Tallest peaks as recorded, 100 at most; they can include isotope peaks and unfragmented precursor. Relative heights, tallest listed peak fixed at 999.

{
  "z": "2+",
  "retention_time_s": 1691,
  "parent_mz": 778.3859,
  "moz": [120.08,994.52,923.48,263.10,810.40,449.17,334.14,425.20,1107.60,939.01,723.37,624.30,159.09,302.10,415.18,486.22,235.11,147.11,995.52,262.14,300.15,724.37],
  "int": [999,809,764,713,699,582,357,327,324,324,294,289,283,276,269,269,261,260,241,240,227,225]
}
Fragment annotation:
- y1 +K, 147.11
- y2 +D, 262.14
- y3 +Y, 425.20
- y5 +AQ, 624.30
- y6 +V, 723.37
- y7 +S, 810.40
- y8 +L, 923.48
- y9 +A, 994.52
- y10 +L, 1107.60
- b2 +FD, 263.10
- b3 +A, 334.14
- b4 +D, 449.17
- a2, 235.11
- internal ADL, 300.15
- internal DAD, 302.10
- internal DADL, 415.18
- imm F, 120.08
- y6 M+1, 724.37
- y9 M+1, 995.52
Rank 1: FDADLALSVAQYDK 99%
Chemical formula: C70H106N16O24
Precursor mass error: +0.4 ppm
Explained intensity: 90%
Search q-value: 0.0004
Residues the ladder does not order: F1-D2, A10-Q11

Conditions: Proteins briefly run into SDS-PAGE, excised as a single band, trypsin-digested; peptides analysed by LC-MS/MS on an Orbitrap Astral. The protease here was trypsin. Tandem mass spectra were obtained on Orbitrap Astral.